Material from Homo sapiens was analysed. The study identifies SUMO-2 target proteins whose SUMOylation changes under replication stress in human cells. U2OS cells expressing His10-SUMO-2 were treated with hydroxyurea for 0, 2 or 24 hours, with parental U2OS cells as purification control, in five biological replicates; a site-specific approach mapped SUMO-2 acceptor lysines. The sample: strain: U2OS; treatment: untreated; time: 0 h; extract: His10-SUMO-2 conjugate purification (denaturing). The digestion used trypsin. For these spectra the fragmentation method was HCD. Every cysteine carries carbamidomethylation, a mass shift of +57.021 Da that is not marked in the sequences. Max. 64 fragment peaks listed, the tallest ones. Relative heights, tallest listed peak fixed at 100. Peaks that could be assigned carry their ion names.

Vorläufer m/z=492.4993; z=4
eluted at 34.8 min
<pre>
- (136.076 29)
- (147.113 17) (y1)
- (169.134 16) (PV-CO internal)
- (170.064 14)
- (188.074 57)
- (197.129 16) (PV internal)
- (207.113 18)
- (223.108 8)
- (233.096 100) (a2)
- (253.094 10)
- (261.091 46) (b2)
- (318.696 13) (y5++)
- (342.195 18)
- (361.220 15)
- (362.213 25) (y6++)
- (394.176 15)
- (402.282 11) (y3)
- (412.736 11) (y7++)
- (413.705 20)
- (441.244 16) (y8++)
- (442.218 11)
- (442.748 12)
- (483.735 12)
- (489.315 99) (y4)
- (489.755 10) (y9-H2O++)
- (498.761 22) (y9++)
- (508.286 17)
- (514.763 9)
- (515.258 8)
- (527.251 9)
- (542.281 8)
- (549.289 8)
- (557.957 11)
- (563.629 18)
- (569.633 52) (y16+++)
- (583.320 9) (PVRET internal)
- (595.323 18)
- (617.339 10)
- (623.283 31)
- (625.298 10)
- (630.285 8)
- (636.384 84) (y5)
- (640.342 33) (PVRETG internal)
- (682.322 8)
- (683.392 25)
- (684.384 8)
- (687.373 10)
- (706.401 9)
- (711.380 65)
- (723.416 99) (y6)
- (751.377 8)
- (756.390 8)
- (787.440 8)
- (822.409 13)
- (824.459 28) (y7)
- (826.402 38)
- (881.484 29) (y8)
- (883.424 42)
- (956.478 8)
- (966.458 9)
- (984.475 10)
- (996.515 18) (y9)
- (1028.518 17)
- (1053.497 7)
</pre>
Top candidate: MEPVRETGAN[Deamidated]GTSFSVRK
ID confidence: 0.99
PTMs: deamidation on N10; Chemical formula: C82H135N25O29S; Calculated monoisotopic mass: 1965.9578 Da; Error: +5.2 ppm; Matched intensity: 52%; Protein match: Peregrin (BRPF1, P55201); Species: Homo sapiens; Measured neutral mass: 1965.968 Da; Order taken from the database: M1-E2, P3-A9, V16-R17